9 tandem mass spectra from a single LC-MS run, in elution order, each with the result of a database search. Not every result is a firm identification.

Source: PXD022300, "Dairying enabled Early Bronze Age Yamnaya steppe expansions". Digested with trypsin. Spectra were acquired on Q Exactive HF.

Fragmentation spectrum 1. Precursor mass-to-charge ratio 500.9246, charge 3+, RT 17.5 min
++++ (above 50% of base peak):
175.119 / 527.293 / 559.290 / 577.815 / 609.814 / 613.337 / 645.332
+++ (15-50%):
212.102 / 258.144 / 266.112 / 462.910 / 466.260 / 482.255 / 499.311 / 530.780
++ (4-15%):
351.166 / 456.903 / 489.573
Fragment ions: 175.119 is y1 | 499.311 is y4 | 466.260 is y8²⁺ | 530.780 is y9²⁺ | 559.290 is y10²⁺ | 609.814 is y11²⁺ | 645.332 is y12²⁺ | 462.910 is y13³⁺ | 212.102 is b2 | 527.293 is y10-CH4SO²⁺ | 577.815 is y11-CH4SO²⁺ | 613.337 is y12-CH4SO²⁺ | 266.112 is b3-NH3
Proposed peptide: NPATGEAM[Oxidation]TIPARR (99%)
Bonds covered: 8 of 13
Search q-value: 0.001
Observed mass: 1499.752 Da

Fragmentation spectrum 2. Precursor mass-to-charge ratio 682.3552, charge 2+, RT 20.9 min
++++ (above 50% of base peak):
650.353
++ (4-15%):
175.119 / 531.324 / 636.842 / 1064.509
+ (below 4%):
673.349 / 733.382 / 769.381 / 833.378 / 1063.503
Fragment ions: -
Proposed peptide: unknown
Observed mass: 1362.696 Da

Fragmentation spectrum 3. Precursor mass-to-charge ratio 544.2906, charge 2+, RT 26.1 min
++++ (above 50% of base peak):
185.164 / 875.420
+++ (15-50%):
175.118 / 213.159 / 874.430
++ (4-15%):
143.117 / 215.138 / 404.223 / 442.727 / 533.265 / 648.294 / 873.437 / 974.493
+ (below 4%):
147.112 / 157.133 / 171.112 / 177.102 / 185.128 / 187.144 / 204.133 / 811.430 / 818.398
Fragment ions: 175.118 is y1 | 404.223 is y4 | 533.265 is y5 | 648.294 is y6 | 818.398 is y8 | 875.420 is y9 | 974.493 is y10 | 213.159 is b2 | 185.164 is a2 | 143.117 is internal GL-CO | 171.112 is internal GL
Proposed peptide: LVGGLDEAGTR (99%)
Bonds covered: 7 of 10
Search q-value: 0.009
Observed mass: 1086.567 Da

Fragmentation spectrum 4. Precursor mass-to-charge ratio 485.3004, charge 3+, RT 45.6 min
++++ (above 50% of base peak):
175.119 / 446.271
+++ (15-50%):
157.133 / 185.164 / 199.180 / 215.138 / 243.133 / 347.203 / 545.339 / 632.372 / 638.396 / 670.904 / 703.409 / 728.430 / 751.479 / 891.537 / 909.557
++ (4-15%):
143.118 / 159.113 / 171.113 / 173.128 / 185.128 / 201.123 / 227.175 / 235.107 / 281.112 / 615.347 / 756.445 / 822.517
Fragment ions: 175.119 is y1 | 347.203 is y3 | 446.271 is y4 | 545.339 is y5 | 632.372 is y6 | 703.409 is y7 | 670.904 is y13²⁺ | 171.113 is b2 | 638.396 is b6 | 751.479 is b7 | 822.517 is b8 | 909.557 is b9 | 615.347 is y6-NH3 | 891.537 is b9-H2O | 143.118 is a2 | 157.133 is internal LA-CO | 185.128 is internal LA | 199.180 is internal LL-CO | 227.175 is internal LL
Proposed peptide: IGTRPLLASVVATR (99%)
Bonds covered: 9 of 13
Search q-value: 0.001
Observed mass: 1452.879 Da

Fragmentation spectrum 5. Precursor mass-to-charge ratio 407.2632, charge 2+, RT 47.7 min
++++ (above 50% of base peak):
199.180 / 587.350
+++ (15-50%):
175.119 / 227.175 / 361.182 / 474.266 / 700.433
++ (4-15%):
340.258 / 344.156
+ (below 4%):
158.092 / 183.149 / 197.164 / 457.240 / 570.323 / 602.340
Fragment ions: -
Proposed peptide: no confident match
Observed mass: 812.512 Da

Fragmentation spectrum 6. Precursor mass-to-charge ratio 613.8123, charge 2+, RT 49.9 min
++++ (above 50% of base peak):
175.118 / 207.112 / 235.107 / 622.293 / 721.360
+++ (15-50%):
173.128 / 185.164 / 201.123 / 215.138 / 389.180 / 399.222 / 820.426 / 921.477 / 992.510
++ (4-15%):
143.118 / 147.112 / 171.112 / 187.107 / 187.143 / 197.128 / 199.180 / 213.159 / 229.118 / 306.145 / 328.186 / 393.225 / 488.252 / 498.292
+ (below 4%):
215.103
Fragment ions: 175.118 is y1 | 393.225 is y3 | 622.293 is y6 | 721.360 is y7 | 820.426 is y8 | 921.477 is y9 | 992.510 is y10 | 235.107 is b2 | 306.145 is b3 | 389.180 is b4-H2O | 488.252 is b5-H2O | 207.112 is a2 | 173.128 is internal TV-CO | 201.123 is internal TV
Proposed peptide: SFATVVGGDFAR (99%)
Bonds covered: 7 of 11
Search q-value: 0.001
Observed mass: 1225.610 Da

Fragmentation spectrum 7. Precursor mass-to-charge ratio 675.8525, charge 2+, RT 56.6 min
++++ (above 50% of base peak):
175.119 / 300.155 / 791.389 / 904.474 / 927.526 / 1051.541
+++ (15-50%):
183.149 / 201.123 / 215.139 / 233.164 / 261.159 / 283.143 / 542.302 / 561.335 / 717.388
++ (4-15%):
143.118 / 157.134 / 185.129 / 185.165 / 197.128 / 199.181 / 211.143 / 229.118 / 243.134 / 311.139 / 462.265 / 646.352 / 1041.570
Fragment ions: 175.119 is y1 | 462.265 is y4 | 561.335 is y5 | 791.389 is y7 | 904.474 is y8 | 1051.541 is y9 | 300.155 is b3 | 542.302 is b5-H2O | 201.123 is internal VT | 229.118 is internal DI | 233.164 is internal IF-CO | 261.159 is internal IF
Proposed peptide: ADIFLDDVTVSR (99%)
Bonds covered: 6 of 11
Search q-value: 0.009
Observed mass: 1349.690 Da

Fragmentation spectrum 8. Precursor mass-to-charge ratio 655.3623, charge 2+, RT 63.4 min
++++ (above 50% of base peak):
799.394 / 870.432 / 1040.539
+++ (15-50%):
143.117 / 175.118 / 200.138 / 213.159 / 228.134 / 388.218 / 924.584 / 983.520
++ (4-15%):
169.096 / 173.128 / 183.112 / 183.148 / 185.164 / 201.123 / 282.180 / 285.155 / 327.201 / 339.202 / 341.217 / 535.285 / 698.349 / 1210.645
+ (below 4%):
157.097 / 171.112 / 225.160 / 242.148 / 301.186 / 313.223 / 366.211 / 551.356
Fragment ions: 301.186 is y3 | 388.218 is y4 | 535.285 is y5 | 698.349 is y6 | 799.394 is y7 | 870.432 is y8 | 983.520 is y9 | 1040.539 is y10 | 1210.645 is y12 | 157.097 is b2 | 327.201 is b4 | 143.117 is internal GL-CO | 171.112 is internal GL | 228.134 is internal GLG | 242.148 is internal GLA | 341.217 is internal GLGL
Proposed peptide: VGLGLATYFSGPK (99%)
Bonds covered: 10 of 12
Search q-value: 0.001
Observed mass: 1308.710 Da

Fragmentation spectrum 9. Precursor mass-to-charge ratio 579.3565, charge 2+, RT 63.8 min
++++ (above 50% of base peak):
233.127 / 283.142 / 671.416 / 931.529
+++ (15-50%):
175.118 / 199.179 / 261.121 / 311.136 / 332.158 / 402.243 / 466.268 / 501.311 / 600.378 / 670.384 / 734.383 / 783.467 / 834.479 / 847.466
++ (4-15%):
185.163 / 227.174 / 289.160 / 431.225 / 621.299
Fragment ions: 175.118 is y1 | 289.160 is y3 | 402.243 is y4 | 501.311 is y5 | 600.378 is y6 | 671.416 is y7 | 834.479 is y8 | 931.529 is y9 | 466.268 is y9²⁺ | 227.174 is b2 | 199.179 is a2 | 233.127 is internal PY-CO | 261.121 is internal PY | 332.158 is internal PYA | 431.225 is internal PYAV
Proposed peptide: LLPYAVVLGGR (99%)
Bonds covered: 8 of 10
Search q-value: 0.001
Observed mass: 1156.698 Da